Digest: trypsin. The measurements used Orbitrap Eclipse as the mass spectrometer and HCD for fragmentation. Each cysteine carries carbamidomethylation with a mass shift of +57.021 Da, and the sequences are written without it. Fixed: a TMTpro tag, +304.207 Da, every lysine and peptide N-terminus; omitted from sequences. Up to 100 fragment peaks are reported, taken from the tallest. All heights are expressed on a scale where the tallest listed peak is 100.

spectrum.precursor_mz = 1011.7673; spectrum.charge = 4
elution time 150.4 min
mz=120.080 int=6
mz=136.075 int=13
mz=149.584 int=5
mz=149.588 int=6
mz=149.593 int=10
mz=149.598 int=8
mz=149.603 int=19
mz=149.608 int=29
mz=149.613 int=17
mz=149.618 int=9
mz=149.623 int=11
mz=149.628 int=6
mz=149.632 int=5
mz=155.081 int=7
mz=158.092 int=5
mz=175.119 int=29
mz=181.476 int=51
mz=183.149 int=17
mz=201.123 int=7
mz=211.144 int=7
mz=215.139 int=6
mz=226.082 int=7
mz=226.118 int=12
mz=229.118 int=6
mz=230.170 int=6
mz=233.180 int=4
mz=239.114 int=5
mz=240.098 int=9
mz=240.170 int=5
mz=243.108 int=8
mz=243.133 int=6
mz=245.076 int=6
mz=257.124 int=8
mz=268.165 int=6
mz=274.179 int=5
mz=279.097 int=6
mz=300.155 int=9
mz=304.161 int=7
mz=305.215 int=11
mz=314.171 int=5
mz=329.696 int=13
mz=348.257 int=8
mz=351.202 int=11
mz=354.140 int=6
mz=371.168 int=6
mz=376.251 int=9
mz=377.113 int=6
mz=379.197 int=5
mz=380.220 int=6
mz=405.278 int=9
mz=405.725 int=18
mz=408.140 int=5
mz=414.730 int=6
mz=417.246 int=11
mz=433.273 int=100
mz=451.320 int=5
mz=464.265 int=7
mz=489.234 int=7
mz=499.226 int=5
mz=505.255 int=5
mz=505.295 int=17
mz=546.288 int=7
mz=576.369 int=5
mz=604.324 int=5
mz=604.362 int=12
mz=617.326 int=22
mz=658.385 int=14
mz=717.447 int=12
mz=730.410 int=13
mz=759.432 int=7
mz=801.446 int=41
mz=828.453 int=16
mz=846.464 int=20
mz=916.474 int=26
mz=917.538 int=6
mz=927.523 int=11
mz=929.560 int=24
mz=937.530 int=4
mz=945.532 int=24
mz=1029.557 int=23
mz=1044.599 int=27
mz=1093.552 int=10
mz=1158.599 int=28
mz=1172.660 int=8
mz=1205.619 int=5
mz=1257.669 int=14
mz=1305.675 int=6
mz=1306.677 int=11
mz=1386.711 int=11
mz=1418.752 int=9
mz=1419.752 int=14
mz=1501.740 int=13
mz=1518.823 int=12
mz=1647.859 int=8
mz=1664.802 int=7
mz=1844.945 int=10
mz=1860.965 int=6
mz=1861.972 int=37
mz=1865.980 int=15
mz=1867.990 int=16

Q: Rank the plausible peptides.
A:
#1 QPQTSVVQNQQQVSQQGPIYDEVELDALAEIER 99%

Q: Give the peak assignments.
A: 433.273 b1, 801.446 y7, 175.119 y1, 1158.599 y10, 1044.599 b7, 916.474 y8, 945.532 b6, 1029.557 y9, 617.326 y5, 846.464 b5, 183.149 int(PI-CO), 828.453 b5-H2O, 1257.669 y11, 658.385 b3, 1501.740 y13, 730.410 y6, 136.075 imm. Y, 226.118 int(PQ), 305.215 whole tag, 417.246 y3, 927.523 b6-H2O, 1386.711 y12, 405.278 a1, 300.155 int(LDA), 1172.660 b8, 257.124 int(QQ), 243.108 int(QN), 489.234 int(PIYD), 546.288 y4, 155.081 int(GP), 304.161 y2, 201.123 int(EV-CO), 211.144 int(PI), 1664.802 y14, 759.432 b4, 243.133 int(EL), 229.118 int(EV), 371.168 int(QNQ), 279.097 int(YD), 215.139 int(EL-CO), 245.076 int(DE), 268.165 int(GPI), 917.538 a6, 408.140 int(YDE), 158.092 y1-NH3, 314.171 int(LAE), 499.226 int(QNQQ)

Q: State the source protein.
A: Nipped-B-like protein (Nipbl, Q6KCD5, Mus musculus), residues 447 to 479.

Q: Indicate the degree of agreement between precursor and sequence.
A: The calculated m/z comes out at 1011.7675, for an error of -0.2 ppm.

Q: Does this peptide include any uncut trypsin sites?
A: No missed cleavages.

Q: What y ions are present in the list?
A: y1, y2, y3, y4, y5, y6, y7, y8, y9, y10, y11, y12, y13 and y14.